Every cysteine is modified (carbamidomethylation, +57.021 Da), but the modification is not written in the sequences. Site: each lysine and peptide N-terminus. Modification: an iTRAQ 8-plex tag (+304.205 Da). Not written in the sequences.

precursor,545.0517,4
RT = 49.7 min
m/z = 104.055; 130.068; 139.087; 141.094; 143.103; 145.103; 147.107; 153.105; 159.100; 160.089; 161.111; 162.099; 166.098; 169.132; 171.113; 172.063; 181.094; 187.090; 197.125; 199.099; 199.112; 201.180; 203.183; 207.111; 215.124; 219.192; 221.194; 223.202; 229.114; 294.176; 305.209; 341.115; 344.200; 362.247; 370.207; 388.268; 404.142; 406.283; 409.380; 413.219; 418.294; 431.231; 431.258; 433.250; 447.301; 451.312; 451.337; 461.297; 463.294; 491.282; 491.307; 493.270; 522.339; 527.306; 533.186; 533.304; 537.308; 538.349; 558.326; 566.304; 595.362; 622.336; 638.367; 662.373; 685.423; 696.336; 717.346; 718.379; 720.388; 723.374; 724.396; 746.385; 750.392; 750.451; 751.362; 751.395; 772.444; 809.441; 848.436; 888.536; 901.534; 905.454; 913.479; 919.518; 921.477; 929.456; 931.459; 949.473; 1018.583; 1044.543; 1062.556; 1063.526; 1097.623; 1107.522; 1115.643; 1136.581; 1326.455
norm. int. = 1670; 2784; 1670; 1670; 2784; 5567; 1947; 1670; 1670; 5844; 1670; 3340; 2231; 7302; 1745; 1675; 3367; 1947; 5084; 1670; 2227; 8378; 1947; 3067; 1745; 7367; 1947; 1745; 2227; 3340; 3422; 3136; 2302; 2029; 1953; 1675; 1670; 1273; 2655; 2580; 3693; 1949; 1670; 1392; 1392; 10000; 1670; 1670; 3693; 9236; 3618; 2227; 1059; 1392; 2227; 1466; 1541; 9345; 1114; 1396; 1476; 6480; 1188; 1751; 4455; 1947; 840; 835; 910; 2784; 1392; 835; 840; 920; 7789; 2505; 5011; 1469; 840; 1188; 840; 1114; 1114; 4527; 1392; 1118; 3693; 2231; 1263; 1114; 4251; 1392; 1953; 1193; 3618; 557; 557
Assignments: 451.312 -> y1 +K | 538.349 -> y2 +S | 685.423 -> y3 +F | 772.444 -> y4 +S | 919.518 -> y5 +F | 1018.583 -> y6 +V | 1115.643 -> y7 +P | 558.326 -> y7++ | 622.336 -> b2 +WM | 751.362 -> b3 +E | 848.436 -> b4 +P | 949.473 -> b5 +T | 1062.556 -> b6 +I | 1097.623 -> y7-H2O | 931.459 -> b5-H2O | 1044.543 -> b6-H2O | 463.294 -> a1 | 723.374 -> a3 | 921.477 -> a5 | 431.231 -> internal PVFS | 104.055 -> Imm-M | 305.209 -> intact tag
Proposed sequence: WMEPTIPVFSFSK [99%]
Monoisotopic mass: 2176.1852 Da | Precursor mass error: -3.4 ppm | Share of listed intensity explained: 33% | Order taken from the database: W1-M2

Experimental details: The sample comes from Mus musculus. Cleavage enzyme: trypsin. Instrument: TripleTOF 5600.